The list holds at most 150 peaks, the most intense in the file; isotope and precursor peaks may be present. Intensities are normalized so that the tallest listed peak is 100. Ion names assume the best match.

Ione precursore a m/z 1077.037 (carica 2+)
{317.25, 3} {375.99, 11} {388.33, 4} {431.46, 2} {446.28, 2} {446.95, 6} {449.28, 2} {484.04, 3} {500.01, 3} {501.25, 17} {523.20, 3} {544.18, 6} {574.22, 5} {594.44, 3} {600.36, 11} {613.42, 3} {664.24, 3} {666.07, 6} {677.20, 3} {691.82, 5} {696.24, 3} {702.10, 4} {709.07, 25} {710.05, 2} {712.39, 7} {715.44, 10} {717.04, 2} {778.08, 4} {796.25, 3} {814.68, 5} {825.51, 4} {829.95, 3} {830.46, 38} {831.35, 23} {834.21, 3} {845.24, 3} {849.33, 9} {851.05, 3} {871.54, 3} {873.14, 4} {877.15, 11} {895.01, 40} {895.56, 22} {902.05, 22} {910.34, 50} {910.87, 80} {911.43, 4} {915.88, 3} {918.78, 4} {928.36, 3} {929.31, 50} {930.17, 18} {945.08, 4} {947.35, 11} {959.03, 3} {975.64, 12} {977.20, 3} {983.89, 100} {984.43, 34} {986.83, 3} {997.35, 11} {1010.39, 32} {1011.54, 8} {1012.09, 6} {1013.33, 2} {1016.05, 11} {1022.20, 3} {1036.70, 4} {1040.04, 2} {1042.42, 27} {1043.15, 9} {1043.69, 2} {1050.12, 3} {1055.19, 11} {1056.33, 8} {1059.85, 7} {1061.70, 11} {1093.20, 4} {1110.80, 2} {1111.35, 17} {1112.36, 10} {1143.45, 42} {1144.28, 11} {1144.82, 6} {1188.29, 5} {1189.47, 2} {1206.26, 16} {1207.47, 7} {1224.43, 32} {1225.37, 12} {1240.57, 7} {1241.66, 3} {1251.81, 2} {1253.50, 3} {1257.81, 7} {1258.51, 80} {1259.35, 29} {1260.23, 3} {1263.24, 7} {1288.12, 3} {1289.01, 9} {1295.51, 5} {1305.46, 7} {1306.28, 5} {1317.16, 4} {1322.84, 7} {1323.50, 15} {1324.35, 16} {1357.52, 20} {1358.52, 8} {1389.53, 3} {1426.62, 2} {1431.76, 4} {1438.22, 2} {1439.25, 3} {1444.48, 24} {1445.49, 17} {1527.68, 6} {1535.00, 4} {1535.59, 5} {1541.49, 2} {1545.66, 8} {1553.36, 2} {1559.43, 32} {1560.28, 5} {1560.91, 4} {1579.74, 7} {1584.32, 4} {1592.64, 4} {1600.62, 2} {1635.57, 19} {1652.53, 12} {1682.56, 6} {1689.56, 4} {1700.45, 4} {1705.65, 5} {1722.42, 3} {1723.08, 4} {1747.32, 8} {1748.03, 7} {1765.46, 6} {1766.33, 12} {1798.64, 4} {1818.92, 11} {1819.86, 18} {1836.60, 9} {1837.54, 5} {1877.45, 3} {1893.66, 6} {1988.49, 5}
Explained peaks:
- 484.04: y5-17
- 501.25: y5
- 600.36: y6
- 709.07: b6
- 710.05: b6 isotope
- 715.44: y7
- 778.08: b7-18
- 796.25: b7
- 830.46: y8
- 831.35: y8 isotope
- 877.15: b8-18
- 895.01: b8
- 910.87: y17(2+)
- 929.31: y9
- 930.17: y9 isotope
- 983.89: y18(2+)
- 1010.39: b9
- 1011.54: b9 isotope
- 1042.42: y10
- 1093.20: b10-18
- 1111.35: b10
- 1112.36: b10 isotope
- 1143.45: y11
- 1144.28: y11 isotope
- 1206.26: b11-18
- 1224.43: b11
- 1225.37: b11 isotope
- 1240.57: y12-18
- 1241.66: y12-18 isotope
- 1258.51: y12
- 1259.35: y12 isotope
- 1305.46: b12-18
- 1306.28: b12-18 isotope
- 1323.50: b12
- 1324.35: b12 isotope
- 1357.52: y13
- 1358.52: y13 isotope
- 1426.62: y14-18
- 1444.48: y14
- 1445.49: y14 isotope
- 1535.59: b14-18
- 1553.36: b14
- 1559.43: y15
- 1560.28: y15 isotope
- 1652.53: b15
- 1705.65: y16-17
- 1819.86: y17
- 1836.60: b17
- 1837.54: b17 isotope
- 1893.66: b18
Proposed peptides: {"ADFPYDSVDTLVDDVIAGLK": "near certain, 99%"}
Elemental formula: C97H149N21O34
Calculated mass: 2152.0576 Da
Cleavages seen: 15 of 19
Protein: MTH865 family protein (VNG_0574C, Q9HRR9)
Protein's organism: Halobacterium salinarum
Precursor neutral mass: 2152.059 Da

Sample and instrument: The study's record names Halobacterium salinarum and Homo sapiens. The study monitors systematic precursor mass shifts in high-resolution LC-MS/MS proteomics data, using tryptic digests of Halobacterium salinarum NRC-1 lysates, including a gas vesicle-depleted lysate, and human lung adenocarcinoma cell line lysates. This run is a gas vesicle-depleted lysate of H. salinarum NRC-1. Experimental condition: strain: NRC-1; material: gas vesicle-depleted cell lysate; medium: complex Halobacterium medium with trace metals (CM+). The protease here was trypsin. Instrument used: LTQ Orbitrap. Fragmentation used: CID. Low-resolution MS/MS; allow 0.5 m/z on fragment masses.